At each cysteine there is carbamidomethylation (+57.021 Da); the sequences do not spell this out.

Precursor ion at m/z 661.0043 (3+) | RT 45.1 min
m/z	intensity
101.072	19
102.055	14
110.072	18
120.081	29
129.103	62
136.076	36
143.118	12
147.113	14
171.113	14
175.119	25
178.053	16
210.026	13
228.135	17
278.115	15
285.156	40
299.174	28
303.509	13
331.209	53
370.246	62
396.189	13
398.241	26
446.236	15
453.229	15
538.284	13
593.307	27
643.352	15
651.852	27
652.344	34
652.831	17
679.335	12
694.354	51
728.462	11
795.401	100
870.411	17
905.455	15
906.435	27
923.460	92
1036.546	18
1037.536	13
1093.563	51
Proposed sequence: KITFLDTPGHEAFTTM(+15.99)R
ID confidence: 60%
Peak annotations:
m/z 102.055: immonium E
m/z 110.072: immonium H
m/z 120.081: immonium F
m/z 175.119: y1+
m/z 870.411: y15++
m/z 1093.563: b10-NH3+

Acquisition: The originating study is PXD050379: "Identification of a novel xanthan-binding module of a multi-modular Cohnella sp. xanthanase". The sample derives from Cohnella sp. Recorded for this sample: strain: 56 VKM B-36720; genome: JAZDQE000000000; material: culture supernatant (secretome); extract: in-gel tryptic digest. Digested with trypsin. Measured on Q Exactive HF (HCD).